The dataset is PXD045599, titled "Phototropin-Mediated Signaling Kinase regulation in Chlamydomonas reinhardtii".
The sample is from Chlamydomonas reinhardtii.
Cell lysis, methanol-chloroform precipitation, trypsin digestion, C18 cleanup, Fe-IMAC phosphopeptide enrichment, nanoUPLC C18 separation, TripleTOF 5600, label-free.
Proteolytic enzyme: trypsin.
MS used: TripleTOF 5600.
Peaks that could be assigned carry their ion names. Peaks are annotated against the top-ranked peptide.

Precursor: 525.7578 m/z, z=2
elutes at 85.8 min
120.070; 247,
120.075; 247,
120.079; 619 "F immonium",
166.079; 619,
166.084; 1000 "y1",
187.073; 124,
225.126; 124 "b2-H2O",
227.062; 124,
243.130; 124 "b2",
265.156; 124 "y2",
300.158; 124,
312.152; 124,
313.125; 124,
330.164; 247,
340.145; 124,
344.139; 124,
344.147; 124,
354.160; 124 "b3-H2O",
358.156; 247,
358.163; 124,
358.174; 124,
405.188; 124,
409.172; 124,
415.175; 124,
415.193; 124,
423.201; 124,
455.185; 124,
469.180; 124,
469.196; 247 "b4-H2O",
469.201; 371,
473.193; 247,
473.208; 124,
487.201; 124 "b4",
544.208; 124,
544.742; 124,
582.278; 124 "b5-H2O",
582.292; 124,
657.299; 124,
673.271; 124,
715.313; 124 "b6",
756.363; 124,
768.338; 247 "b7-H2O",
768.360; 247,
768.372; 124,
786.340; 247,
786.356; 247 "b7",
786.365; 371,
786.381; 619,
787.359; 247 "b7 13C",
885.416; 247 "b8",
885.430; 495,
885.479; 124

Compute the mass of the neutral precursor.
M = (m/z − 1.00728) × 2 = 1049.501 Da.

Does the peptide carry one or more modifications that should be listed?
No, there is none to report.

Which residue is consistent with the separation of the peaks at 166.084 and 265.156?
Delta = 99.072; match: valine (V) (residue mass 99.068).

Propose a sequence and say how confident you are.
ELEDLDAVF (98%)